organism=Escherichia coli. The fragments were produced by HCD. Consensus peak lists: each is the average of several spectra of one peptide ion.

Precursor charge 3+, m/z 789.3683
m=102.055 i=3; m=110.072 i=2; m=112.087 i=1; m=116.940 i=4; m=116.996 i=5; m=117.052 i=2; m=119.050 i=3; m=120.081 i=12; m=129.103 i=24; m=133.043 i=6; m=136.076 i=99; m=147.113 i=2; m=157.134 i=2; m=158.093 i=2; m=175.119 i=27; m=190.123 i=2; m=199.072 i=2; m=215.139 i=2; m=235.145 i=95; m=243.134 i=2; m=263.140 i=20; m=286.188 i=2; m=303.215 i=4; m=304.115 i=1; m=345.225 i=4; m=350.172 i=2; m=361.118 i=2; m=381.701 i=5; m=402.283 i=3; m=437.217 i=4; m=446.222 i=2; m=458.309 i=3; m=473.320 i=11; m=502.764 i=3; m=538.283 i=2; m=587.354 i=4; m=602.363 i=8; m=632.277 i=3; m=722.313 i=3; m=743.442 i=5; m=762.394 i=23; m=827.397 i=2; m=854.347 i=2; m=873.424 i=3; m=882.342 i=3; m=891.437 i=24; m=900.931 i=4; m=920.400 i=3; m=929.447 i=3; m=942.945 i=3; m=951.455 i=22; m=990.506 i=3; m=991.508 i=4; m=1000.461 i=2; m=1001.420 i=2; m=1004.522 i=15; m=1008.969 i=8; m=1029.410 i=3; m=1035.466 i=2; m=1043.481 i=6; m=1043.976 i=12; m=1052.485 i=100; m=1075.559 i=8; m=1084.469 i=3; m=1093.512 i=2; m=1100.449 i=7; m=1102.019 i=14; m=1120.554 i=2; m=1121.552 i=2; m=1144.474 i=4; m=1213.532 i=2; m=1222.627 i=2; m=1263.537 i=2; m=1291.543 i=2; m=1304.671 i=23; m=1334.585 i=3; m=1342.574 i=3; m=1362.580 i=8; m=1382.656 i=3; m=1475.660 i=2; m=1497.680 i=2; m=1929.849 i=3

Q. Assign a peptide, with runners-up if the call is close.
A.
1) YVSDTFRDC(cam)FALEC(cam)EAVKR - 99%

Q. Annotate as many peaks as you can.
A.
- immonium E, 102.055
- immonium R-NH3, 112.087
- immonium F, 120.081
- immonium C(cam), 133.043
- immonium Y, 136.076
- y1-NH3, 158.093
- y1, 175.119
- internal LE-CO, 215.139
- a2, 235.145
- internal LE, 243.134
- b2, 263.140
- y2-NH3, 286.188
- y2, 303.215
- internal SDT, 304.115
- b3, 350.172
- internal C(cam)EA, 361.118
- y6(2+), 381.701
- y3, 402.283
- y7-H2O(2+), 437.217
- y7(2+), 446.222
- y4, 473.320
- y8(2+), 502.764
- y9(2+), 538.283
- y5, 602.363
- y6, 762.394
- y13(2+), 827.397
- y7-H2O, 873.424
- y7, 891.437
- y14(2+), 900.931
- y15-NH3(2+), 942.945
- y15(2+), 951.455
- y16-NH3(2+), 1000.461
- y8, 1004.522
- y16(2+), 1008.969
- y17-H2O(2+), 1043.481
- y17-NH3(2+), 1043.976
- y17(2+), 1052.485
- y9, 1075.559
- y18-NH3(2+), 1093.512
- y18(2+), 1102.019
- b9, 1144.474
- y10, 1222.627
- a10, 1263.537
- b10, 1291.543
- a11, 1334.585
- b11, 1362.580
- y11, 1382.656
- b12, 1475.660
- y12, 1497.680

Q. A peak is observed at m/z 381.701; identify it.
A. Ion y6(2+) is the peak at m/z 381.701: the last 6 residues (CEAVKR), charge 2+.

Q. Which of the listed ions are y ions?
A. y1, y2, y3, y4, y5, y6, y7, y8, y9, y10, y11, y12, y13, y14, y15, y16, y17 and y18.

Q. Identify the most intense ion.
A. For m/z 1052.485, the assignment is y17(2+): the last 17 residues (SDTFRDCFALECEAVKR), charge 2+.